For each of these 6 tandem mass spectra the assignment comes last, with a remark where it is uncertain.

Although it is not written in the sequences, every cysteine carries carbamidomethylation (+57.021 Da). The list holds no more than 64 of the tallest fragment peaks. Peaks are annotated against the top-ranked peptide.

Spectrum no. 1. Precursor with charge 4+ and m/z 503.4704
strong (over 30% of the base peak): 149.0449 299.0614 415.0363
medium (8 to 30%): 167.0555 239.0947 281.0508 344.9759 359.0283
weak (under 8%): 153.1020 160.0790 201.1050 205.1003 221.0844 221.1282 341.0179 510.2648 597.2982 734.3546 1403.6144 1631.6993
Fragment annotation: 205.1003 -> a2, 510.2648 -> y4, 597.2982 -> y5, 734.3546 -> y6, 1403.6144 -> y12, 1631.6993 -> y14
Top candidate: MTFPMHGSCIDHSSFTR
How sure: 0.90
Precursor error: -1.1 ppm
Matched intensity: 5%
Bonds covered: 5 of 16
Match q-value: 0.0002

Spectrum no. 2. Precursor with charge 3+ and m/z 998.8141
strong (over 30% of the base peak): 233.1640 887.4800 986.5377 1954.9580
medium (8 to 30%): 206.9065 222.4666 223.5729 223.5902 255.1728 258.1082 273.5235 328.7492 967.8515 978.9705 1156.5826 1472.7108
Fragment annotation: 233.1640 -> a2, 1156.5826 -> y9, 1954.9580 -> y16
Top candidate: LFQEEM[+15.9949]FVPILCVTDYEKFDDALR
How sure: 0.60
Lower-ranked matches: another sequence or form [0.40]

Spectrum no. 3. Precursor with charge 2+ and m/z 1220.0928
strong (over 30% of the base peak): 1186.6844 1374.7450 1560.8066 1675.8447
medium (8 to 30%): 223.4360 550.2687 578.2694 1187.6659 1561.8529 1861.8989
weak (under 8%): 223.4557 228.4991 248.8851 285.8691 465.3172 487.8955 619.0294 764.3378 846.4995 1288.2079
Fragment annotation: 550.2687 -> a5, 578.2694 -> b5, 764.3378 -> b6, 846.4995 -> y7, 1186.6844 -> y11, 1374.7450 -> y13, 1560.8066 -> y14, 1675.8447 -> y15, 1861.8989 -> y16
Top candidate: LGEMFWDWGMPTAASLIETRK
How sure: 0.90
Precursor error: -2.1 ppm
Matched intensity: 76%
Bonds covered: 6 of 20
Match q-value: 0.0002

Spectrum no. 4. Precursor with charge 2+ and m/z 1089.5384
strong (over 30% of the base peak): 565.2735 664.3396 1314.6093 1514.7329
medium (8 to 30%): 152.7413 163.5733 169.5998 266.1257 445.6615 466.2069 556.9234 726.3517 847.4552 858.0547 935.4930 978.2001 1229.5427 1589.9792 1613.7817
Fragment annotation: 266.1257 -> b3, 466.2069 -> b5, 565.2735 -> b6, 664.3396 -> b7, 726.3517 -> y7, 935.4930 -> b10, 1314.6093 -> y14, 1514.7329 -> y16, 1613.7817 -> y17
Top candidate: GAHAEVVSIAFAGGGQHQDAGAK
How sure: 0.90
Precursor error: +0.4 ppm
Matched intensity: 71%
Bonds covered: 7 of 22
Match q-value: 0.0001

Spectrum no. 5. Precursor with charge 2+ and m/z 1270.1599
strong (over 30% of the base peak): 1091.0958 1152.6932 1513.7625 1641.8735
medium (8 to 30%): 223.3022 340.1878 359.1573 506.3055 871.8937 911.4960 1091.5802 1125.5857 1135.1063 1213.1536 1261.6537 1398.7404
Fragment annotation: 340.1878 -> internal PLE, 359.1573 -> b4, 506.3055 -> y4, 911.4960 -> y7, 1091.0958 -> y18^2, 1125.5857 -> y19-18^2, 1152.6932 -> y9, 1261.6537 -> p-17^2, 1398.7404 -> y11, 1513.7625 -> y12, 1641.8735 -> y13
Top candidate: DGVSPLESIKDMDKLYIEFALR
How sure: 0.90
Precursor error: +0.5 ppm
Matched intensity: 75%
Bonds covered: 7 of 21
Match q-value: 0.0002

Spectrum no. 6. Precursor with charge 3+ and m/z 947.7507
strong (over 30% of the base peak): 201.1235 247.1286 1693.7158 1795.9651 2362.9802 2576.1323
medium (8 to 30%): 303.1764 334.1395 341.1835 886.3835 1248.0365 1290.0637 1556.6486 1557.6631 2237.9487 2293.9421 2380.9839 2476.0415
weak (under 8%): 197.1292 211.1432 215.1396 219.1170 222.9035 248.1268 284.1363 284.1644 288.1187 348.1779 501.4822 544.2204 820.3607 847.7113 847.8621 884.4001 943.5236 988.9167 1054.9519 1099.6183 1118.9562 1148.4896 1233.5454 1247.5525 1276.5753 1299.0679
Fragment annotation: 197.1292 -> internal LT-18, 201.1235 -> internal SL, 215.1396 -> internal LT, 247.1286 -> y2, 348.1779 -> y3, 544.2204 -> internal PWME, 886.3835 -> b8, 988.9167 -> b16^2, 1118.9562 -> b18^2, 1247.5525 -> b21^2, 1290.0637 -> y22^2, 1556.6486 -> b13, 1557.6631 -> b13 13C, 1693.7158 -> b14, 2293.9421 -> b19, 2362.9802 -> b20-18, 2380.9839 -> b20, 2476.0415 -> b21-18
Top candidate: FDSAGRHDYYCALHPWMEGSLTVE
How sure: 0.90
Precursor error: -0.7 ppm
Matched intensity: 65%
Bonds covered: 10 of 23
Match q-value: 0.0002

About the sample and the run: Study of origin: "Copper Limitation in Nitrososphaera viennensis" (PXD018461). The material is from Nitrososphaera viennensis EN76. The study examines how the soil ammonia-oxidizing archaeon Nitrososphaera viennensis responds to copper limitation induced by the chelator TETA. Transcriptomics compared copper-limited and copper-replete cultures. Proteomics covered only two copper-limited cultures harvested on day 13, with no control proteomes. Digestion was done with trypsin. Acquired on Q Exactive Plus. Fragment peaks have been charge-reduced to 1+ wherever their charge could be determined.